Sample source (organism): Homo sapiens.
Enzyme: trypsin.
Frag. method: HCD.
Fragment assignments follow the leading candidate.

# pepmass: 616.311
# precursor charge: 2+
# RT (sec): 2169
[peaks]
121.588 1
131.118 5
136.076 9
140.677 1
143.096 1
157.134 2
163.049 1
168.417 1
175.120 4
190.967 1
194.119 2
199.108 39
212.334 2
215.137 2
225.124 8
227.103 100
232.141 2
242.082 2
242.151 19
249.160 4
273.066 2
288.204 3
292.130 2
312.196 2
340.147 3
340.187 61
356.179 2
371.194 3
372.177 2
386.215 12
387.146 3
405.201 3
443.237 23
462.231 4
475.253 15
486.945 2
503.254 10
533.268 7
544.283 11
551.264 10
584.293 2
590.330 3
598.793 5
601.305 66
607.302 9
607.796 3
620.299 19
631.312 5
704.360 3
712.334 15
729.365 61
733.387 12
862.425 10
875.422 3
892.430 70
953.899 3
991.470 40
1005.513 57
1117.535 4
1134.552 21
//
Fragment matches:
175.12 y1 +R
232.14 y2 +G
386.22 y4 +PG
443.24 y5 +G
544.28 y6 +T
601.31 y7 +G
729.37 y8 +Q
892.43 y9 +Y
1005.51 y10 +L
1134.55 y11 +E
227.10 b2 +PE
340.19 b3 +L
503.25 b4 +Y
631.31 b5 +Q
712.33 y8-NH3
356.18 y8-H2O 2+
1117.54 y11-NH3
199.11 a2
312.20 a3
475.25 a4
607.30 prec-H2O 2+
607.80 prec-NH3 2+
292.13 internal YQ
136.08 Y immonium
ID: PELYQGTGPGGR
ID confidence: 99%
Competing matches: none found
Modifications: none; Matched intensity: 76%; Protein: Synaptotagmin-3 (SYT3, Q9BQG1); Location: 272-283; Organism: Homo sapiens; Measured neutral mass: 1230.607 Da; Residues whose order the peaks leave open: P9-G10